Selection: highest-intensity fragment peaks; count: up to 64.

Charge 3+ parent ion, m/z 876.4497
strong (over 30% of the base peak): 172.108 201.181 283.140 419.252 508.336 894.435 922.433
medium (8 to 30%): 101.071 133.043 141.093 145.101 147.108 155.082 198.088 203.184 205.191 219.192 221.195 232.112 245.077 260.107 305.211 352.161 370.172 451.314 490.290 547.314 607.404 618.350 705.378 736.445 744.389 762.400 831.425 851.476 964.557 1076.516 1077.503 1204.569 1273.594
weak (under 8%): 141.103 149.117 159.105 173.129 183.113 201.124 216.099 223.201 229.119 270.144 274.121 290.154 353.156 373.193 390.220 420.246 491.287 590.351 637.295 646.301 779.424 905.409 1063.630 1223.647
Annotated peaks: y(1) +K(itraq8) 451.314; y(2) +G 508.336; y(3) +V 607.404; y(4) +E 736.445; y(5) +D 851.476; y(6) +I 964.557; y(7) +V 1063.630; y(8) +C(cam) 1223.647; b(1) +(itraq8)-N 419.252; b(2) +A 490.290; b(3) +G 547.314; b(4) +A 618.350; b(5) +S 705.378; b(6) +G 762.400; b(7) +C(cam) 922.433; b(9) +PG 1076.516; b(10) +Q 1204.569; b(6)-H2O 744.389; b(7)-NH3 905.409; b(11)-H2O 1273.594; a(4) 590.351; a(7) 894.435; PG internal 155.082; SI-CO internal 173.129; SI-H2O internal 183.113; SI internal 201.124; ID internal 229.119; C(cam)V-CO internal 232.112; DE internal 245.077; C(cam)V internal 260.107; IC(cam) internal 274.121; PGQ internal 283.140; PGQS internal 370.172; imm Q 101.071; imm C(cam) 133.043; intact tag 305.211
Suggested sequence: (itraq8)-NAGASGC(cam)PGQSIC(cam)VIDEVGK(itraq8)
ID confidence: 0.99
Formula: C95[13C]14H183N31[15N]2O37S2 | Theoretical neutral mass: 2626.3304 Da | Precursor mass error: -1.2 ppm | Explained intensity: 68% | Bonds covered: 17 of 19 | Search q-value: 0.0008 | Observed mass: 2626.327 Da | Residues the ladder does not order: P8-G9, S11-I12

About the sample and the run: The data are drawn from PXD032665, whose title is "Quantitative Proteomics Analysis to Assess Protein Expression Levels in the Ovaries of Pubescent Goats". Source organism: Capra hircus. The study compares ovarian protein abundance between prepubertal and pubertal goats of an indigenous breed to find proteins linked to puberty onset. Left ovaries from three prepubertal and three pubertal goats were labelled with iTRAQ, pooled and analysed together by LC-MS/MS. The sample: strain: Anhui white goat; material: ovary; itraq mix: prepubertal and pubertal ovaries. Peptides were generated by digestion with trypsin. The instrument was Q Exactive HF.